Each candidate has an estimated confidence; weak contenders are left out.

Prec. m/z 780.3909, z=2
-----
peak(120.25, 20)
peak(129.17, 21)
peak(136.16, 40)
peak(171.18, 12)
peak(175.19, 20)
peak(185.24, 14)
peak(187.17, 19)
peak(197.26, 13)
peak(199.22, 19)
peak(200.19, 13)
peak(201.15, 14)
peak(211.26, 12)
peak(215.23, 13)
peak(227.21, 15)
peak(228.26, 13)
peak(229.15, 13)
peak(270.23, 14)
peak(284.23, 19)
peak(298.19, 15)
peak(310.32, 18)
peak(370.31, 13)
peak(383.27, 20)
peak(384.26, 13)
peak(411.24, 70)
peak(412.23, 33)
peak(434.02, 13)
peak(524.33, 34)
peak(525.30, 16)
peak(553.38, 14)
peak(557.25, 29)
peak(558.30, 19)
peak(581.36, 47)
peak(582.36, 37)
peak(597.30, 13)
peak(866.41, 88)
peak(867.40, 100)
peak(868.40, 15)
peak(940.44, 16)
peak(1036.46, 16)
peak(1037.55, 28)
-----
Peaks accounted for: {"y2 +YK": 310.32, "y5 +ATD": 597.30, "y8 +PGD": 866.41, "y8 2+": 434.02, "y10 +GL": 1036.46, "b2 +(-17.03)-QW": 298.19, "b3 +I": 411.24, "b4 +L": 524.33, "b5 +G": 581.36, "y1-H2O": 129.17, "a2": 270.23, "a3": 383.27, "a5": 553.38, "Imm-Y": 136.16}
Candidate sequences:
#1 (-17.03)-QWILGLPGDATDYK [99%]

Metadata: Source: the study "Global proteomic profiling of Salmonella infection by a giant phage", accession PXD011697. Proteolysis: trypsin. Instrument for these spectra: Orbitrap Fusion Lumos. Fragment tolerance: 0.5 m/z.